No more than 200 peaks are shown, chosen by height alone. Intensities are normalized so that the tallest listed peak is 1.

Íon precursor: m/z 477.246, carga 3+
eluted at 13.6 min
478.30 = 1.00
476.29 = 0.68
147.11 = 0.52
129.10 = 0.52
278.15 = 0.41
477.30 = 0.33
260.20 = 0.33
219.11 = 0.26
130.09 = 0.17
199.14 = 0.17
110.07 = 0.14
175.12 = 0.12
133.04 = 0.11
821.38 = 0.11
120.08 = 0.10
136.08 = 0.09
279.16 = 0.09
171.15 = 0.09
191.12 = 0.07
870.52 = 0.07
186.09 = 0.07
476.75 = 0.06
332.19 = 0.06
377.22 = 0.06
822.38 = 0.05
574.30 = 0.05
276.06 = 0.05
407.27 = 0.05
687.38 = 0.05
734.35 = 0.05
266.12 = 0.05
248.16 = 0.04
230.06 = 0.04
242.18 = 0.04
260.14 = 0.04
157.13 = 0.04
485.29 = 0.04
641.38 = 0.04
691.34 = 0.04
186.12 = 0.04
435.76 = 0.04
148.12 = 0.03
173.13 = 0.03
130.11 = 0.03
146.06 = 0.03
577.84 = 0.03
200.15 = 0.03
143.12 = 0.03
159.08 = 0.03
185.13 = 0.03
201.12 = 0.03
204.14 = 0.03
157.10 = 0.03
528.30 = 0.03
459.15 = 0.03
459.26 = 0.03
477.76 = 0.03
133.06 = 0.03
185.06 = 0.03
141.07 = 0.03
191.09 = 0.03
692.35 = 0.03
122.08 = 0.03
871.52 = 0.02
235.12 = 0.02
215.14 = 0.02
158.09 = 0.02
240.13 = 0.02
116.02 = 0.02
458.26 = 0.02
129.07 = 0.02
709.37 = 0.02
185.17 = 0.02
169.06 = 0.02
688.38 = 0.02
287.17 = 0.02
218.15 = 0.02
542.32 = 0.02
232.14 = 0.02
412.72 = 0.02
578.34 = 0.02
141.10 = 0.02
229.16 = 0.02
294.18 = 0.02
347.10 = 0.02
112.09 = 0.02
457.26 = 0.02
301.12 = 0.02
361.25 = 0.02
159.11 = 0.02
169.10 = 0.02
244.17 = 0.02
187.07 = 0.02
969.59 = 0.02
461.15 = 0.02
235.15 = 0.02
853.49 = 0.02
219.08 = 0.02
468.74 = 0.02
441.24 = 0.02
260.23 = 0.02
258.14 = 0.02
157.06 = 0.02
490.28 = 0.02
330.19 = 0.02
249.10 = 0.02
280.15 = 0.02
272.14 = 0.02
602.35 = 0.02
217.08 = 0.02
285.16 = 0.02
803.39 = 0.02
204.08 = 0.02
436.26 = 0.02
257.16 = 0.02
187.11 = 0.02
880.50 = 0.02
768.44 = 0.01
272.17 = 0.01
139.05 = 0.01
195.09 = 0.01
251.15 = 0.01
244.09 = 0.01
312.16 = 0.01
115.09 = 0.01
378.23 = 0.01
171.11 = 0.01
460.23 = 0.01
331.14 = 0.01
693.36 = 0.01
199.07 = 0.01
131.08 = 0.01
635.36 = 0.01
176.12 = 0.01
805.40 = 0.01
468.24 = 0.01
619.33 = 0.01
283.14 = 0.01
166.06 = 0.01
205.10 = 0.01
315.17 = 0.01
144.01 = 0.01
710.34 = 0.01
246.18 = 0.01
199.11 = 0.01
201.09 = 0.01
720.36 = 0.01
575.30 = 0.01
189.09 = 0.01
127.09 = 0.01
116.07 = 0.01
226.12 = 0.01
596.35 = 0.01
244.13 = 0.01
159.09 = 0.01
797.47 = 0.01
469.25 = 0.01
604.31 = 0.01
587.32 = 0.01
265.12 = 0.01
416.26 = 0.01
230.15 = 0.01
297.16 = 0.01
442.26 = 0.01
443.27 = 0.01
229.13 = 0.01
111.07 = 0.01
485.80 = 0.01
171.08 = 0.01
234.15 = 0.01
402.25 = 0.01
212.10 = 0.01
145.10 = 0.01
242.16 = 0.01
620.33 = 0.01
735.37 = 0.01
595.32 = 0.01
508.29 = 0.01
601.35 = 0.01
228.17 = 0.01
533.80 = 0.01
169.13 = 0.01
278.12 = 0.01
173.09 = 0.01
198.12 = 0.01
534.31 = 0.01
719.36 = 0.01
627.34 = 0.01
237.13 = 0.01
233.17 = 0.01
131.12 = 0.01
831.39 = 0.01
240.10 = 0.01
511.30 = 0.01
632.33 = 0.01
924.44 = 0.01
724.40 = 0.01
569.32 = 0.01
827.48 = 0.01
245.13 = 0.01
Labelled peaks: 147.11 y1 +K, 332.19 y3 +GQ, 870.52 y8, 435.76 y8++, 969.59 y9 +V, 485.29 y9++, 542.32 y10++ +N, 577.84 y11++ +A, 635.36 y12++ +D, 276.06 b2 +C[+57.0215]D, 347.10 b3 +A, 461.15 b4 +N, 129.10 y1-H2O, 130.09 y1-NH3, 257.16 y2-H2O, 258.14 y2-NH3, 315.17 y3-NH3, 853.49 y8-NH3, 533.80 y10-NH3++, 569.32 y11-NH3++, 133.04 a1, 301.12 internal-DAN, 112.09 imm R-NH3, 130.11 y1-H2O M+1, 148.12 y1 M+1, 436.26 y8++ M+1, 578.34 y11++ M+1, 871.52 y8 M+1
Peptide candidates: {"C[+57.0215]DANVSVRPVGQK": "99%"}
Formula: C58H100N20O20S
Monoisotopic mass: 1428.7143 Da
Cleavages seen: 7 of 12
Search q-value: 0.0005
Order taken from the database: S6-V10, G11-Q12

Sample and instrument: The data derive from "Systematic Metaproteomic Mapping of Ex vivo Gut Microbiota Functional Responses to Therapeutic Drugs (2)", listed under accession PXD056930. The sample was digested using trypsin. Run on Orbitrap Exploris 480, fragmented with HCD.